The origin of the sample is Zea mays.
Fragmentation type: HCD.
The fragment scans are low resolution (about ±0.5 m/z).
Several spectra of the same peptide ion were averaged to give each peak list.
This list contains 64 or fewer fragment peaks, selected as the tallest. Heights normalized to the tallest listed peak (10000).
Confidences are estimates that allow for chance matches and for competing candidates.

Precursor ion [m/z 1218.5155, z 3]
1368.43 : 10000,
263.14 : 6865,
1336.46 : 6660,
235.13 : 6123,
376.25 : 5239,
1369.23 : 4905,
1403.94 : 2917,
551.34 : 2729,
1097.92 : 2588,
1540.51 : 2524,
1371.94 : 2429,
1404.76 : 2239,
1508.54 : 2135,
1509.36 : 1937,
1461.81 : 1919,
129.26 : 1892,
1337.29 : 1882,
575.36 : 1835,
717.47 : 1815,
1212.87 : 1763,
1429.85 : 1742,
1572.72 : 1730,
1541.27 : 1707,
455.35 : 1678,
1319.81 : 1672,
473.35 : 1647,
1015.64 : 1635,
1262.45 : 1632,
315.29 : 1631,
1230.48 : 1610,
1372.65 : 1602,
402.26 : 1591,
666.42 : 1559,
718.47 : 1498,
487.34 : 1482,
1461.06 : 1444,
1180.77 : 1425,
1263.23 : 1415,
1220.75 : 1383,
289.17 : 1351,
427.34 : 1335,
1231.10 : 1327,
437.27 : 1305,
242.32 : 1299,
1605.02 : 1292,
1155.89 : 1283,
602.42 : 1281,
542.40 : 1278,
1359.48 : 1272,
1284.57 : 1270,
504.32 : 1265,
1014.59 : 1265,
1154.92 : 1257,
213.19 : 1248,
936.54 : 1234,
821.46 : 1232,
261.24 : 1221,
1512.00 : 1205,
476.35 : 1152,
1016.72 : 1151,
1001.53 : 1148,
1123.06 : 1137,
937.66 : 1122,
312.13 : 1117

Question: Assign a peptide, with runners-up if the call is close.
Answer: DFLAGAGTDAPDVDDEEYMNSRPSVGYDDM(ox)WAK
Assignment confidence: fairly confident
Could also be: DFLAGAGTDAPDVDDEEYMNSRPSVGYDDMW(ox)AK - doubtful
The peaks do not settle the modification site.

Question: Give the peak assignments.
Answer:
129.26 y1-H2O
235.13 a2
263.14 b2
376.25 b3
476.35 a5
504.32 b5
551.34 y4
575.36 b6
666.42 y5
821.46 y14++
1001.53 y8
1097.92 y18++
1154.92 y19++
1230.48 b13
1262.45 y21++
1284.57 y11
1319.81 y22++
1368.43 y23++
1403.94 y24++
1461.06 y25++
1512.00 y26++
1540.51 y27++

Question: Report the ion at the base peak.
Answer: Ion y23++ is the peak at m/z 1368.43: the last 23 residues (PDVDDEEYMNSRPSVGYDDMWAK), charge 2+.